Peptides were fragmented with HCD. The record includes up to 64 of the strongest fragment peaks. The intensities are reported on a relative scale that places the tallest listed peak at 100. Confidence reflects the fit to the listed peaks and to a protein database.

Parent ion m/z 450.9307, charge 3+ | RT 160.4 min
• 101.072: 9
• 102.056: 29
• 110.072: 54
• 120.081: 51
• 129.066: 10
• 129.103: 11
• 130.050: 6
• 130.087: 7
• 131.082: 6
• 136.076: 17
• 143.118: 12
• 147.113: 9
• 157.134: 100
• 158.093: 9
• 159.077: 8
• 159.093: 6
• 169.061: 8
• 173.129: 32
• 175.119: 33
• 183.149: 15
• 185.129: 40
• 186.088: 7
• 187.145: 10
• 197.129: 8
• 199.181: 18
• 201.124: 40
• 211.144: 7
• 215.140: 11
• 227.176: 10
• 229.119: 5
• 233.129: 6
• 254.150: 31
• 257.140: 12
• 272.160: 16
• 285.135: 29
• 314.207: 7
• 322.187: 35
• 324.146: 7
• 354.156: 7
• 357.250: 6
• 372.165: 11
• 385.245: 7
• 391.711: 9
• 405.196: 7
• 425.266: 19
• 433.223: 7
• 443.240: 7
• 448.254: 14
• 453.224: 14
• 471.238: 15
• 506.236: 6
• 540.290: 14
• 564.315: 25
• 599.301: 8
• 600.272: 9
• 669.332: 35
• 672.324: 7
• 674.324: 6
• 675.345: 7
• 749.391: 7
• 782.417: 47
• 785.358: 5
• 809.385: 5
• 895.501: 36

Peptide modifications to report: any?
Yes, modified as follows: deamidation on Q8.

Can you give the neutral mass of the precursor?
Result 1349.770 Da; calc: (m/z − 1.00728) × 3.

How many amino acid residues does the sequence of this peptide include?
12 residues in total.

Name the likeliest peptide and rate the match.
* ALASILLQ[Deamidated]DHIR	high, 98%

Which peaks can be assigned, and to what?
Imm-H at 110.072, a2 at 157.134, y1-NH3 at 158.093, y1 at 175.119, b2 at 185.129, internal-LAS-H2O at 254.150, internal-LAS at 272.160, internal-SIL at 314.207, internal-LASI at 385.245, y6^2 at 391.711, y3 at 425.266, y7^2 at 448.254, y4 at 540.290, y5 at 669.332, y6 at 782.417, y7 at 895.501

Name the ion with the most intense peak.
That peak, m/z 157.134, is a2: the first 2 residues (AL), charge 1+, minus CO.

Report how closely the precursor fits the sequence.
The calculated value is m/z 450.9295, and the resulting error is +2.6 ppm.